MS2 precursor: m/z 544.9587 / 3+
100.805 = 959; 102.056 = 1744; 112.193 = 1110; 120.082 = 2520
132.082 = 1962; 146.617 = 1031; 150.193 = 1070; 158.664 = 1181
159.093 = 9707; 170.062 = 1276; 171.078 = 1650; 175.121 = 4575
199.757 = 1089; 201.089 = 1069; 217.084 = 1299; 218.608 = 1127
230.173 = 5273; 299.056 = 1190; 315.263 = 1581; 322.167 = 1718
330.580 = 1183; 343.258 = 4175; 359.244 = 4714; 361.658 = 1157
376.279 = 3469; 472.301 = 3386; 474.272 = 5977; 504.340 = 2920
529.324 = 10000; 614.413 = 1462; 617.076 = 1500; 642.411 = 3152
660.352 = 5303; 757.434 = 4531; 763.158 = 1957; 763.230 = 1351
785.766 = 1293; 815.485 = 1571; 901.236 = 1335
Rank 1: [+229.1629]-LEGLDTDWDALR, almost certain
PTMs: a TMT 6/10/11-plex tag on the N-terminus | Bonds covered: 9 of 11 | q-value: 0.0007 | Protein: Spectrin beta chain, erythrocytic (Sptb, P15508) | Location: 1135-1146 | Precursor neutral mass: 1631.854 Da
Fragment matches: 102.056 (Imm-E), 159.093 (Imm-W), 175.121 (y1+), 217.084 (int(DT)), 230.173 (cleaved tag), 315.263 (a1+), 322.167 (y5-NH3++), 343.258 (b1+), 359.244 (y3+), 472.301 (b2+), 474.272 (y4+), 529.324 (b3+), 614.413 (a4+), 642.411 (b4+), 660.352 (y5+), 757.434 (b5+)

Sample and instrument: Recorded for this sample: organism: Mus musculus; material: skin; treatment: vehicle (propylene glycol, ethanol, water); time: 1 week; fraction: 4. The digesting enzyme was trypsin. Instrument used: Q Exactive. Fragmentation used: HCD.